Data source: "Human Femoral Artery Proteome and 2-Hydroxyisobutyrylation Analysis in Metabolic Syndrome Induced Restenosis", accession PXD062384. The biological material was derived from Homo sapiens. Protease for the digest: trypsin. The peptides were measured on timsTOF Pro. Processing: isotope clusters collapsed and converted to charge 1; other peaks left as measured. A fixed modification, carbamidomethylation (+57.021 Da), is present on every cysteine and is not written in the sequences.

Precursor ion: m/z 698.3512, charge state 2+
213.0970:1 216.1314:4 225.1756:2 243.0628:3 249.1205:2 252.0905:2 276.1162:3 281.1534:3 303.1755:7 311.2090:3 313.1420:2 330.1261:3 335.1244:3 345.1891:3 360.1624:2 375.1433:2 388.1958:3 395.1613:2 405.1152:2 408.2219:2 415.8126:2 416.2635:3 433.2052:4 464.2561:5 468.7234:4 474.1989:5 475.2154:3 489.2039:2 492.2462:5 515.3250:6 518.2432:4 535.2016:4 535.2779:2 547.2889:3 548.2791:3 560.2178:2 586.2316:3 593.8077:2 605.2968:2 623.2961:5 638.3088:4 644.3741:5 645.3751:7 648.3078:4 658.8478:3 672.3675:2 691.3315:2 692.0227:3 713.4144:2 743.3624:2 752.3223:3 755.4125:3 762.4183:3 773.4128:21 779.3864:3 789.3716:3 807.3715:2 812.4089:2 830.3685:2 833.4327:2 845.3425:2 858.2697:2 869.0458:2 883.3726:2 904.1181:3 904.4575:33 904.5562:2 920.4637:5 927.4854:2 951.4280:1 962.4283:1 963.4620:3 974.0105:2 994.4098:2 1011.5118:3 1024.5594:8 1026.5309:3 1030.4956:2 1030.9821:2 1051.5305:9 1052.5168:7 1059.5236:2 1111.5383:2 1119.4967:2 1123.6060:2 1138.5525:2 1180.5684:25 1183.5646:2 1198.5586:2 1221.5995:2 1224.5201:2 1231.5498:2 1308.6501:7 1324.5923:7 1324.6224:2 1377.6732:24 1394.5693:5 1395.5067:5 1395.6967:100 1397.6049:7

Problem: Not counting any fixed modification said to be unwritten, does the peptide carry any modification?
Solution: None.

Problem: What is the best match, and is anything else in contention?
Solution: {"SKEFMEEVIQR": "99%"}

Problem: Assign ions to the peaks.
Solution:
303.1755 y2
416.2635 y3
515.3250 y4
644.3741 y5
773.4128 y6
904.4575 y7
1051.5305 y8
1180.5684 y9
1308.6501 y10
216.1314 b2
492.2462 b4
623.2961 b5
752.3223 b6
1221.5995 b10
755.4125 y6-H2O
475.2154 b4-NH3
962.4283 b8-H2O
1395.6967 precursor
489.2039 internal MEEV

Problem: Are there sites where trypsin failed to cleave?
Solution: It contains 1, located after K2.

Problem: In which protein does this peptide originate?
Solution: von Willebrand factor (VWF, P04275), residues 1517 to 1527.

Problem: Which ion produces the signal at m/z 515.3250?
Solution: mz=515.3250; ion=y4; description=the last 4 residues (VIQR), charge 1+

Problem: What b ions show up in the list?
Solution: b2, b4, b5, b6 and b10.